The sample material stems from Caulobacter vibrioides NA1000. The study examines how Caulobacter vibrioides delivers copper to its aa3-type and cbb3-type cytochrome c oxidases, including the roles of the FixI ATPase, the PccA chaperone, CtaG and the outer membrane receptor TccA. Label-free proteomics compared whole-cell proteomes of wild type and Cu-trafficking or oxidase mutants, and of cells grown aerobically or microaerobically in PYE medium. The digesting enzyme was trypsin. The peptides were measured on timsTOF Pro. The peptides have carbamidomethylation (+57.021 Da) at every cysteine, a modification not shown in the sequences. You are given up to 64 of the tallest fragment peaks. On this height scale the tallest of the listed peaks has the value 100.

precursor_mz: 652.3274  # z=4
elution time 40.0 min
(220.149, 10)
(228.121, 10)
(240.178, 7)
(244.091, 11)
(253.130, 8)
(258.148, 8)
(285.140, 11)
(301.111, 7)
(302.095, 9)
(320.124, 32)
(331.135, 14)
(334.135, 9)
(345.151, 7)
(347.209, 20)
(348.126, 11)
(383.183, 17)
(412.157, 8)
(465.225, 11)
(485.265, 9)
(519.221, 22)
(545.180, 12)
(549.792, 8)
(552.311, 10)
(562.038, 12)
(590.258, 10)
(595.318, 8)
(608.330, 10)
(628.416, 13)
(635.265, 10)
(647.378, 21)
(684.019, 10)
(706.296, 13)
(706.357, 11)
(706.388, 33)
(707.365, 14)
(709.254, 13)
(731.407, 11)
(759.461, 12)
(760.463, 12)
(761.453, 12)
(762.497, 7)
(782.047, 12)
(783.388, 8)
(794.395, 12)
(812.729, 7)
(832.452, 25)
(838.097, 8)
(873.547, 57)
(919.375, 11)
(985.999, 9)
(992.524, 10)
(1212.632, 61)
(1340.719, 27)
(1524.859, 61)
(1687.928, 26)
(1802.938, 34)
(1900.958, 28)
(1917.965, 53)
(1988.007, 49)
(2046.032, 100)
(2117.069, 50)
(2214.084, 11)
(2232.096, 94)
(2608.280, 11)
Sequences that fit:
1. VAGFDAGADDYLAKPFHTEELLAR, 0.90
Mods: none; Molecular formula: C118H176N30O37; Mass error: -0.3 ppm; Backbone bonds with an ion: 11 of 23; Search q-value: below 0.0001; Protein match: Two-component response regulator (CCNA_02854, A0A0H3CBM5); Neutral mass: 2605.280 Da; Residues whose order the peaks leave open: V1-A2, G3-F4, G7-A8, P15-R24
Labelled peaks: 1212.63 [y10+], 1340.72 [y11+], 706.39 [y12++], 1524.86 [y13+], 1687.93 [y14+], 1802.94 [y15+], 1917.97 [y16+], 2046.03 [y18+], 2117.07 [y19+], 706.36 [y19+++], 2232.10 [y20+], 812.73 [y22+++], 919.38 [b10+], 549.79 [y9-NH3++], 1900.96 [y16-NH3+], 986.00 [y17-H2O++], 2214.08 [y20-H2O+], 244.09 [int(DAG)], 320.12 [int(GFD)]